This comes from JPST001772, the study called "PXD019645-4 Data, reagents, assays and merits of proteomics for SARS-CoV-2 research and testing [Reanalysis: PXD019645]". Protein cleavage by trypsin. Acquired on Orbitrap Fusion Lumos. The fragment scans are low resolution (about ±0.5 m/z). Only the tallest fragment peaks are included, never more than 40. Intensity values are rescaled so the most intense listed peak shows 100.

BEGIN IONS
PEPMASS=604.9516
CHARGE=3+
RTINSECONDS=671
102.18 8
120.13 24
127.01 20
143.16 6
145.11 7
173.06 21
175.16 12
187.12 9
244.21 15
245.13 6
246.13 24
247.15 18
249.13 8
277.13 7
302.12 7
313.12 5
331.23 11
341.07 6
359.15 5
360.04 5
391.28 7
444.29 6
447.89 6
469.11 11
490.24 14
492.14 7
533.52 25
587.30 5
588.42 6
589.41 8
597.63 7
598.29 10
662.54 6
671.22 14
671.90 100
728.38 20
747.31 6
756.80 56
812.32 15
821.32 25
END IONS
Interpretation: GDEGIFEESFIEERR - 0.99
Mods: none | Monoisotopic mass: 1811.8326 Da | Matched intensity: 41% | Cleavages seen: 9 of 14 | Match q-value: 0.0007
Peak labels:
175.16,y1
331.23,y2
589.41,y4
469.11,y7(2+)
533.52,y8(2+)
671.22,y10(2+)
756.80,y12(2+)
821.32,y13(2+)
173.06,b2
302.12,b3
359.15,b4
341.07,b4-H2O
145.11,a2
444.29,a5
120.13,immonium F